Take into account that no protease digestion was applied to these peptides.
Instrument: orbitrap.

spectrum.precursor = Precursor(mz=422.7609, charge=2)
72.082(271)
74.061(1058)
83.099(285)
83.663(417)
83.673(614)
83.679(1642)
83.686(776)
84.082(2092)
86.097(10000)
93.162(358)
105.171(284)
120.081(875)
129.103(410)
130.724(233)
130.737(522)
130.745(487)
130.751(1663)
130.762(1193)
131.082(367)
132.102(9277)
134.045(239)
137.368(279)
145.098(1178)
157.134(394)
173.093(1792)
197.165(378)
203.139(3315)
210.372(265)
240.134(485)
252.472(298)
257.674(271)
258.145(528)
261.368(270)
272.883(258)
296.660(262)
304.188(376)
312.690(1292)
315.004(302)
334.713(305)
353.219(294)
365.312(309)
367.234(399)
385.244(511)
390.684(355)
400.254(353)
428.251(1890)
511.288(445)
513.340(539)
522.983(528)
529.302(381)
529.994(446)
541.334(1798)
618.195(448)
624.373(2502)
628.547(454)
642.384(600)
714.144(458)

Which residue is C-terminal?
Leucine or isoleucine, written L/I.

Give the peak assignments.
86.10 imm L/I, 132.10 y1, 203.14 y2, 624.37 b6-H2O, 84.08 imm K-NH3, 428.25 b4, 541.33 b5, 173.09 int TA, 312.69 b6-H2O++, 145.10 int TA-CO, 74.06 imm T, 642.38 b6, 513.34 a5, 258.15 b2, 385.24 int LGIT, 240.13 b2-H2O, 304.19 y3, 400.25 a4, 353.22 b3-H2O

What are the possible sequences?
1. KELGITAL [near certain]

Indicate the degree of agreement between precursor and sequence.
+0.8 ppm, based on a calculated m/z of 422.7606.

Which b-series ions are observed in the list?
b2, b4, b5 and b6.

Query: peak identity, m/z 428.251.
That's b4 at m/z 428.251, in other words the first 4 residues (KELG), charge 1+.